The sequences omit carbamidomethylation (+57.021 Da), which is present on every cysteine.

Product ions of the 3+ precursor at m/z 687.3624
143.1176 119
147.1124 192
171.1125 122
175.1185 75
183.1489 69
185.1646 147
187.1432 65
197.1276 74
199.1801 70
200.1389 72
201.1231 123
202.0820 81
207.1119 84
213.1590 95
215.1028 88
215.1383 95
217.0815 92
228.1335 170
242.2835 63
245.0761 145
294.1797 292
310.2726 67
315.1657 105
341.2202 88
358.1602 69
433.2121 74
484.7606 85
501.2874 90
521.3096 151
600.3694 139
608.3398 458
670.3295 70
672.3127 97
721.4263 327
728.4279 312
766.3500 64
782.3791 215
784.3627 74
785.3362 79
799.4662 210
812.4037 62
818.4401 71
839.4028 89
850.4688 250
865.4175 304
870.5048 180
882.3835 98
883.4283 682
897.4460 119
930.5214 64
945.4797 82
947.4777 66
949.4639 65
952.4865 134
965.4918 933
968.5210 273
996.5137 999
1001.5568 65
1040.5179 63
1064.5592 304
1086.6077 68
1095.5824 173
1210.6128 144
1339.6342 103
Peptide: VAYRYETLVDELSNIFK
Certainty: near certain
Elemental formula: C95H146N22O29 | Order not shown by the fragments: V1-A2, Y3-E6, N14-I15
Marked peaks: 147.11 -> y1 +K; 294.18 -> y2 +F; 521.31 -> y4 +NI; 608.34 -> y5 +S; 721.43 -> y6 +L; 850.47 -> y7 +E; 965.49 -> y8 +D; 1064.56 -> y9 +V; 945.48 -> y15++; 171.11 -> b2 +VA; 782.38 -> b6; 883.43 -> b7 +T; 996.51 -> b8 +L; 1095.58 -> b9 +V; 1210.61 -> b10 +D; 670.33 -> b11++ +E; 947.48 -> y8-H2O; 865.42 -> b7-H2O; 433.21 -> b7-H2O++; 143.12 -> a2; 968.52 -> a8; 185.16 -> internal LV-CO; 187.14 -> internal TL-CO; 197.13 -> internal TL-H2O; 200.14 -> internal NI-CO; 201.12 -> internal LS; 202.08 -> internal SN; 213.16 -> internal LV; 215.10 -> internal VD; 215.14 -> internal TL; 217.08 -> internal DE-CO; 228.13 -> internal NI; 245.08 -> internal DE; 315.17 -> internal LSN; 358.16 -> internal DEL

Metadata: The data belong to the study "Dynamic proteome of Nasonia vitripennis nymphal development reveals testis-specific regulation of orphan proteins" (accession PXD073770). Taxon: Nasonia vitripennis. The enzyme used for digestion was trypsin. The peptides were measured on Q Exactive HF.